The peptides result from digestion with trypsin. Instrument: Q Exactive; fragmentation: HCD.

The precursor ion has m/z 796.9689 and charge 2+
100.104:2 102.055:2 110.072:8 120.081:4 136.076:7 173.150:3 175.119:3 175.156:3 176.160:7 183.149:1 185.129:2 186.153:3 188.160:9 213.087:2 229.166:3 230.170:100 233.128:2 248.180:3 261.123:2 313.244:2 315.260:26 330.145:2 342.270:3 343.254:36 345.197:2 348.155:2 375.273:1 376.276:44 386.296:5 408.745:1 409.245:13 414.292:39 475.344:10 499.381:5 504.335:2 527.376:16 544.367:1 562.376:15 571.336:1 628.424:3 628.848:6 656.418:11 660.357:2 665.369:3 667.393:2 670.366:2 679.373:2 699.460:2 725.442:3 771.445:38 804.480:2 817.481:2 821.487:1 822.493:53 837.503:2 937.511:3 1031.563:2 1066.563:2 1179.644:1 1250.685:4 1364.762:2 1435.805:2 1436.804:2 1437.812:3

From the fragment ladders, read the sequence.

The precursor sits at m/z 796.9689 with charge 2+, so the neutral mass is 1591.923 Da.

Reading from the C-terminal end, the y series starts at water plus a proton (19.018):
y1 376.276: +357.258 = K(+229.16)
y2 475.344: +99.068 = V
y3 562.376: +87.032 = S
y4 725.442: +163.066 = Y
y5 822.493: +97.051 = P
y6 937.511: +115.018 = D
y7 1066.563: +129.052 = E
y8 1179.644: +113.081 = L/I
y9 1250.685: +71.041 = A
What remains between the final y ion and the whole peptide (MH+)? 342.25 = L/I with the terminal +229.16

b series, read from the N-terminus, beginning at a proton (1.007):
b1 343.254: +342.247 = L/I with the terminal +229.16
b2 414.292: +71.038 = A
b3 527.376: +113.084 = L/I
b4 656.418: +129.042 = E
b5 771.445: +115.027 = D
b7 1031.563: +260.118 = a gap consistent with L/I + M(+15.99), or P + Y
Taking water and the last b ion from MH+ leaves 543.36 = a gap consistent with K(+229.16) + W

Result: [TMT6plex]-IAIEDPYSVK[TMT6plex], 1591.923 Da (calculated). The steps do not tell L from I, so the letters chosen there are not shown by the ladders.

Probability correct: 99%
Fragment assignments: 102.055 -> imm. E; 136.076 -> imm. Y; 185.129 -> int(AI); 213.087 -> int(DP); 230.170 -> tag ion; 233.128 -> int(PY-CO); 261.123 -> int(PY); 315.260 -> a1; 330.145 -> int(PYS-H2O); 343.254 -> b1; 348.155 -> int(PYS); 376.276 -> y1; 386.296 -> a2; 414.292 -> b2; 475.344 -> y2; 499.381 -> a3; 527.376 -> b3; 544.367 -> y3-H2O; 562.376 -> y3; 628.424 -> a4; 656.418 -> b4; 725.442 -> y4; 771.445 -> b5; 804.480 -> y5-H2O; 822.493 -> y5; 937.511 -> y6; 1031.563 -> b7; 1066.563 -> y7; 1179.644 -> y8; 1250.685 -> y9